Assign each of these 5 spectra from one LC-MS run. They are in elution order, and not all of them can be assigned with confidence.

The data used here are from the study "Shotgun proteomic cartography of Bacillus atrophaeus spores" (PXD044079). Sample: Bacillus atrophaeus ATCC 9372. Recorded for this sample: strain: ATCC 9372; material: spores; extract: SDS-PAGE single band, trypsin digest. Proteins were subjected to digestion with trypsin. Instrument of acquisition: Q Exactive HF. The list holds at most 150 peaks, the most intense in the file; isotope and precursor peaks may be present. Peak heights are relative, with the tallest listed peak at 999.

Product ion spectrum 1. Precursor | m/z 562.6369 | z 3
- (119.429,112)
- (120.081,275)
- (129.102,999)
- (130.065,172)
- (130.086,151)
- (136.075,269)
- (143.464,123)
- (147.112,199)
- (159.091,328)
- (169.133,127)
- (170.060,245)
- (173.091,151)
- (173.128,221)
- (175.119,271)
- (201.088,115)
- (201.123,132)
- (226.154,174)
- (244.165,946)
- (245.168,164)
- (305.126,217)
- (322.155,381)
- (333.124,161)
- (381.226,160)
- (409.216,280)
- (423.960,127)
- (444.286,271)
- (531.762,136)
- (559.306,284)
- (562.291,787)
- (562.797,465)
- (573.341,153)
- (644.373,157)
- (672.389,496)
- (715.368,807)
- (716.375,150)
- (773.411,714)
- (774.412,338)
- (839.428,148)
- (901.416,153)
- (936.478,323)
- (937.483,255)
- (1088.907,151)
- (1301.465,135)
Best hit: AEKPTSEASLLDTVPK
Confidence in the match: 0.90
Mods: none
Monoisotopic mass: 1684.8883 Da
Residues the ladder does not order: A1-E2, K3-S9, T13-V14
Matched peaks:
y1 147.11
y2 244.17
y4 444.29
y5 559.31
y6 672.39
b2 201.09
b9 901.42
y1-H2O 129.10
y1-NH3 130.09
y2-H2O 226.15
a2 173.09
y2 M+1 245.17

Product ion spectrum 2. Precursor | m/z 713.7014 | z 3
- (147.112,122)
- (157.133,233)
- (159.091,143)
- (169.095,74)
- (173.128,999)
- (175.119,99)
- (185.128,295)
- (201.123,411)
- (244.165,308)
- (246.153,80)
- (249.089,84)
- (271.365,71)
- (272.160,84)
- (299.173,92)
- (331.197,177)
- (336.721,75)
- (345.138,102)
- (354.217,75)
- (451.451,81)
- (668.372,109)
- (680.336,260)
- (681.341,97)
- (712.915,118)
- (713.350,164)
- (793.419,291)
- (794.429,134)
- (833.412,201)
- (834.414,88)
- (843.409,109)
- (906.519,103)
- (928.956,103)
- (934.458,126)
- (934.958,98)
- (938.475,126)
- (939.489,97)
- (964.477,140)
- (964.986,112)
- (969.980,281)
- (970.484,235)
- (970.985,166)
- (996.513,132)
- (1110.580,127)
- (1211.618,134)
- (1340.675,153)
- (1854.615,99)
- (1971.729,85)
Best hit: SLATNEVNKM[+15.9949]EILYWSPK
Confidence in the match: 0.90
Mods: oxidation on M10
Monoisotopic mass: 2138.0718 Da
Residues the ladder does not order: S1-L2, T4-E11, Y14-W15
Matched peaks:
y1 147.11
y2 244.17
y3 331.20
y5 680.34
y6 793.42
y7 906.52
y15²⁺ 934.46
y16²⁺ 969.98
b2 201.12
b3 272.16
a2 173.13
int LA-CO 157.13
int LA 185.13
int TNE 345.14
imm. W 159.09
y5 M+1 681.34
y15²⁺ M+1 934.96
y16²⁺ M+1 970.48
y16²⁺ M+2 970.99

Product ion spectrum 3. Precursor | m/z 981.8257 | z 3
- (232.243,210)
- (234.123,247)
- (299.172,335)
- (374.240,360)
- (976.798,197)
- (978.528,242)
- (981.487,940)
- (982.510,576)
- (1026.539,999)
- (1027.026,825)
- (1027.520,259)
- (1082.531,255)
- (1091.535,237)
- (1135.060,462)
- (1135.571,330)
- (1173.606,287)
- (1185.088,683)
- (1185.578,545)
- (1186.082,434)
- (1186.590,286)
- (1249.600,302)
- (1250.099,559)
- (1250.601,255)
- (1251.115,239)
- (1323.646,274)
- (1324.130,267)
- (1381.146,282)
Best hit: IANFETSEPVYYRAEPVGC[+57.0215]TATILNK
Confidence in the match: 0.60
Matched peaks:
y3 374.24
y11 1173.61
y18²⁺ 1026.54
y21²⁺ 1185.09
y22²⁺ 1249.60
b3 299.17
y19-NH3²⁺ 1082.53
y22²⁺ M+1 1250.10
y22²⁺ M+2 1250.60

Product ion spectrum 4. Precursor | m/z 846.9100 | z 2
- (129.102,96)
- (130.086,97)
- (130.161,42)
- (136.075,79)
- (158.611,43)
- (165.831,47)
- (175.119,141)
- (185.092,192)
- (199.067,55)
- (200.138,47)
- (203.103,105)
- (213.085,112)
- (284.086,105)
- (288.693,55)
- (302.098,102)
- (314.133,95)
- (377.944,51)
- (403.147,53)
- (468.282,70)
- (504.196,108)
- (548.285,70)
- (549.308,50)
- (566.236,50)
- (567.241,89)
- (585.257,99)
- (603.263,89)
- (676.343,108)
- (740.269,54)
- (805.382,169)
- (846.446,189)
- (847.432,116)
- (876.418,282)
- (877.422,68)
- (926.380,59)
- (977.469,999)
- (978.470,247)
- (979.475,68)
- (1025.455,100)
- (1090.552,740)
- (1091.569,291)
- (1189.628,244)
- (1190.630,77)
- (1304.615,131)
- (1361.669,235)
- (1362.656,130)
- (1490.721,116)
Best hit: TTEGDVITAEQMLER
Confidence in the match: 0.99
Mods: none
Monoisotopic mass: 1691.8036 Da
Residues the ladder does not order: G4-D5, M12-E14
Matched peaks:
y1 175.12
y4 548.29
y5 676.34
y6 805.38
y7 876.42
y8 977.47
y9 1090.55
y10 1189.63
y12 1361.67
y13 1490.72
b2 203.10
b5 504.20
b6 603.26
b2-H2O 185.09
b3-H2O 314.13
b6-H2O 585.26
int EGD-H2O 284.09
int EGD 302.10
int TEGD 403.15
y7 M+1 877.42
y8 M+1 978.47
y8 M+2 979.48
y10 M+1 1190.63

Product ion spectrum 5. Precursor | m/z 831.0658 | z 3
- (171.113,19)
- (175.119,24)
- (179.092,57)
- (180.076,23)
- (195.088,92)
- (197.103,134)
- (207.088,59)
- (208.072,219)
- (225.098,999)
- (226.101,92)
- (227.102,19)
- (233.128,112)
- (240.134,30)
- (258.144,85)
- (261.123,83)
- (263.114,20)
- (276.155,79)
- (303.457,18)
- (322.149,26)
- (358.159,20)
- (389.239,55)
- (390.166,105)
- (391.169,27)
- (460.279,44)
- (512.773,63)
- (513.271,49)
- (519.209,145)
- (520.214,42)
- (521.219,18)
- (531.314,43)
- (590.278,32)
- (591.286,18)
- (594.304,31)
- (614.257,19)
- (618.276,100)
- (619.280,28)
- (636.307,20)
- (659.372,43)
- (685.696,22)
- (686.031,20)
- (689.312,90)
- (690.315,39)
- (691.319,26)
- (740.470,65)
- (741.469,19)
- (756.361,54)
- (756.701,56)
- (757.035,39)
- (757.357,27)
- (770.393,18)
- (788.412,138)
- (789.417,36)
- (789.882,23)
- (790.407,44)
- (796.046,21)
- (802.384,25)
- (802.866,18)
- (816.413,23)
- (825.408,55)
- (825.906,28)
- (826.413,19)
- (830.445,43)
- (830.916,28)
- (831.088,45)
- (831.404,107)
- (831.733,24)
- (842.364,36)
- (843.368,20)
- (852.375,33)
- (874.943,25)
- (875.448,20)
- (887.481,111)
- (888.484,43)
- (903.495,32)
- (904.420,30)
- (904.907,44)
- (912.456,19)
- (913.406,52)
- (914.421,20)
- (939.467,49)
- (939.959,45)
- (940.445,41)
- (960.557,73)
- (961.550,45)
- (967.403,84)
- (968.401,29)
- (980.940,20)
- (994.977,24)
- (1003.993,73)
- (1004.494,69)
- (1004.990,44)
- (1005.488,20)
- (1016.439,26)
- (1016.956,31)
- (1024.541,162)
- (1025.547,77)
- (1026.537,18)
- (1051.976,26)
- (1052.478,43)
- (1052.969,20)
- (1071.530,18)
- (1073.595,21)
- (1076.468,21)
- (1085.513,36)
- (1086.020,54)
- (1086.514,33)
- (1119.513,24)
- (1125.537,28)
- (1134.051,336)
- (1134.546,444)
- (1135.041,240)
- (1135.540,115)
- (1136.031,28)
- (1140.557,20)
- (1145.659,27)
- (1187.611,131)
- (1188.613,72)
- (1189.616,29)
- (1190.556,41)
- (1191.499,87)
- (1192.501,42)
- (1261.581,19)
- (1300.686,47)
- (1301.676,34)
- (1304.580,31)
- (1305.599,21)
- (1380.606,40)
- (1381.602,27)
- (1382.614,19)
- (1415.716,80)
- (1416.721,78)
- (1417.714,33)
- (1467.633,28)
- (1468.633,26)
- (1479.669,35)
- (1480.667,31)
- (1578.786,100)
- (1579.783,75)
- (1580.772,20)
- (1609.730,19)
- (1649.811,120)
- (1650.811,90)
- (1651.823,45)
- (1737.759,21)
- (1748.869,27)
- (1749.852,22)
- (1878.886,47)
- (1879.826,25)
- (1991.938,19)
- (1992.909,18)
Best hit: SHPYEEVAYDIYHVEQAAIEK
Confidence in the match: 0.99
Mods: none
Monoisotopic mass: 2490.1703 Da
Residues the ladder does not order: S1-H2, E20-K21
Matched peaks:
y2 276.16
y3 389.24
y4 460.28
y5 531.31
y6 659.37
y7 788.41
y8 887.48
y9 1024.54
y9²⁺ 512.77
y10 1187.61
y10²⁺ 594.30
y11 1300.69
y12 1415.72
y13 1578.79
y13²⁺ 789.88
y14 1649.81
y14²⁺ 825.41
y15 1748.87
y15²⁺ 874.94
y16²⁺ 939.47
y17²⁺ 1003.99
y18²⁺ 1085.51
y19²⁺ 1134.05
y19³⁺ 756.36
b2 225.10
b3 322.15
b5 614.26
b7 842.36
b8 913.41
b9 1076.47
b10 1191.50
b11 1304.58
b12 1467.63
b13²⁺ 802.87
b14²⁺ 852.38
b16²⁺ 980.94
b18²⁺ 1051.98
y2-H2O 258.14
y7-H2O 770.39
y14-H2O²⁺ 816.41
y17-H2O²⁺ 994.98
y19-NH3²⁺ 1125.54
b2-H2O 207.09
a2 197.10
int VA 171.11
int PY-CO 233.13
int PY 261.12
int EEV 358.16
int PYE 390.17
int PYEE 519.21
int PYEEV 618.28
int PYEEVA 689.31
b2 M+1 226.10
b2 M+2 227.10
int PYE M+1 391.17
y9²⁺ M+1 513.27
int PYEE M+1 520.21
int PYEE M+2 521.22
int PYEEV M+1 619.28
int PYEEVA M+1 690.32
int PYEEVA M+2 691.32
y19³⁺ M+1 756.70
y19³⁺ M+2 757.04
y7 M+1 789.42
y14²⁺ M+1 825.91
y14²⁺ M+2 826.41
b7 M+1 843.37
y15²⁺ M+1 875.45
y8 M+1 888.48
y17²⁺ M+1 1004.49
y17²⁺ M+2 1004.99
y17²⁺ M+3 1005.49
y9 M+1 1025.55
b18²⁺ M+1 1052.48
y18²⁺ M+1 1086.02
y18²⁺ M+2 1086.51
y19²⁺ M+1 1134.55
y19²⁺ M+2 1135.04
y19²⁺ M+3 1135.54
y10 M+1 1188.61
y10 M+2 1189.62
b10 M+1 1192.50
y12 M+1 1416.72
y12 M+2 1417.71
b12 M+1 1468.63
y13 M+1 1579.78
y14 M+1 1650.81
y14 M+2 1651.82